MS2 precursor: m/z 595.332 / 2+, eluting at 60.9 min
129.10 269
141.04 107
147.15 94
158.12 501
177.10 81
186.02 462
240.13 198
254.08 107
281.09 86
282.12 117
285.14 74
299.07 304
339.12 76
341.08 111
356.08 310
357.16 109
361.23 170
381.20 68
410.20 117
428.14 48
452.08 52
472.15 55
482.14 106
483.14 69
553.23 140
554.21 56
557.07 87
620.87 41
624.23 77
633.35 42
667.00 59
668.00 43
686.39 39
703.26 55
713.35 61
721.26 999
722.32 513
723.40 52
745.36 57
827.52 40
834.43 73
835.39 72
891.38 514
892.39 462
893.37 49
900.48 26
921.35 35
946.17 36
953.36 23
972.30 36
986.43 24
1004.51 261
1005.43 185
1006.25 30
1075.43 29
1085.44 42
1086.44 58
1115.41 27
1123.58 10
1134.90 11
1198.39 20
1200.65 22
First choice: NALGLPAATSFK
P(correct): 0.99
Modifications: none | Molecular formula: C54H88N14O16 | Calculated monoisotopic mass: 1188.6503 Da | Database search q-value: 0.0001
Ions assigned:
ion	m/z
y1	147.15
y3	381.20
y4	482.14
y5	553.23
y6	624.23
y7	721.26
y7++	361.23
y8	834.43
y9	891.38
y10	1004.51
y11	1075.43
b2	186.02
b3	299.07
b4	356.08
y1-H2O	129.10
y7-H2O	703.26
y10-H2O	986.43
b3-H2O	281.09
b3-NH3	282.12
b4-NH3	339.12
b5-NH3	452.08
a2	158.12
b4 iso1	357.16
y5 iso1	554.21
y7 iso1	722.32
y10 iso1	1005.43

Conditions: The sample was sourced from Xenopus laevis. The sample: material: egg extract; extract: biotinylated H3.3 N-terminal tail peptide pull-down, streptavidin beads. Proteins were subjected to digestion with trypsin. Instrument: Orbitrap Fusion (fragmentation by HCD). Fragments were measured at unit resolution, so match them within 0.5 m/z.